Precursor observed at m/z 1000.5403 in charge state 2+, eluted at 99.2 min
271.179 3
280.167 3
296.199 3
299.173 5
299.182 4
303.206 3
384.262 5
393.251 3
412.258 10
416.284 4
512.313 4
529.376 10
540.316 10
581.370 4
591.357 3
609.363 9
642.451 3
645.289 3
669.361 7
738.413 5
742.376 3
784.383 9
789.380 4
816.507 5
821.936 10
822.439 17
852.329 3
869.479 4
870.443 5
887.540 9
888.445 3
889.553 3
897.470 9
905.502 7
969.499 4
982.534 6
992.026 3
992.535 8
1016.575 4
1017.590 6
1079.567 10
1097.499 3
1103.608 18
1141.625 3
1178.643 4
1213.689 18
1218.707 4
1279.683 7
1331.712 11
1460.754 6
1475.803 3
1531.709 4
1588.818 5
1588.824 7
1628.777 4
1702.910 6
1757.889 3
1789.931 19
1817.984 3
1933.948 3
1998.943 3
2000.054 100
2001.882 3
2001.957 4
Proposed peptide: AGGILQEDISEAC[Propionamide]LILGVK (prob. 99%)
Calculated mass: 1999.0660 Da | Cleavages seen: 13 of 18 | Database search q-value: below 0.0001 | Protein match: Alpha-aminoadipic semialdehyde synthase, mitochondrial (AASS, Q9UDR5) | Residues: 75-93 | Observed mass: 1999.066 Da
Interpreted peaks: 271.18 -> a4; 299.17 -> b4; 303.21 -> y3; 384.26 -> a5; 412.26 -> b5; 416.28 -> y4; 529.38 -> y5; 540.32 -> b6; 642.45 -> y6; 669.36 -> b7; 784.38 -> b8; 816.51 -> y7; 869.48 -> a9; 887.54 -> y8; 897.47 -> b9; 992.03 -> p-NH3++; 1016.58 -> y9; 1103.61 -> y10; 1331.71 -> y12; 1460.75 -> y13; 1588.82 -> y14

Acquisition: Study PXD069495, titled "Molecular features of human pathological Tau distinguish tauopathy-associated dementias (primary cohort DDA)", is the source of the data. The biological material was derived from Homo sapiens. The sample: material: cerebral cortex; clinical group: chronic traumatic encephalopathy; extract: sarkosyl-insoluble fraction. Enzyme used for proteolysis: trypsin. Acquisition instrument: timsTOF Pro.